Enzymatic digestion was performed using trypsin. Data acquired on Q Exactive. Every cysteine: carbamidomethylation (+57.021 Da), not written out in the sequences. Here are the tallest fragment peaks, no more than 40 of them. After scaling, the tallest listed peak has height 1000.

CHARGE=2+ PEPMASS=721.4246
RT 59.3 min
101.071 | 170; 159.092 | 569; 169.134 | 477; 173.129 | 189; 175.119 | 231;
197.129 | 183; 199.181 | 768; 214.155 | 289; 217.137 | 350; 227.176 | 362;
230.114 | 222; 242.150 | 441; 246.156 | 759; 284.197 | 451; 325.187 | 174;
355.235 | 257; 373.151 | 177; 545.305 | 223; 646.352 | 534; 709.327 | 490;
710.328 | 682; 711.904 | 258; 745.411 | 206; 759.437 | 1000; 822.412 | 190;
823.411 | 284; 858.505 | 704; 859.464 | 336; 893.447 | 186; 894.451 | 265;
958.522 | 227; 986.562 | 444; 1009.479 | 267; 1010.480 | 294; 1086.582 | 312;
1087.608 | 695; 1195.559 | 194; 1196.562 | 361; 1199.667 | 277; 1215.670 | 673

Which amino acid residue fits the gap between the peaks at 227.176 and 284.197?
A gap of 57.021 fits glycine (G), residue mass 57.021.

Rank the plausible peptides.
LLGATQVLTAIDAR, probability 99%

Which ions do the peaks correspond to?
175.119 y1 +R | 246.156 y2 +A | 545.305 y5 +AID | 646.352 y6 +T | 759.437 y7 +L | 858.505 y8 +V | 986.562 y9 +Q | 1087.608 y10 +T | 1215.670 y12 +GA | 227.176 b2 +LL | 284.197 b3 +G | 355.235 b4 +A | 199.181 a2 | 230.114 internal-TQ | 242.150 internal-LGA | 101.071 imm Q

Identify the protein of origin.
tRNA threonylcarbamoyladenosine biosynthesis protein TsaB (tsaB, A0A6L9JL79), residues 107 to 120.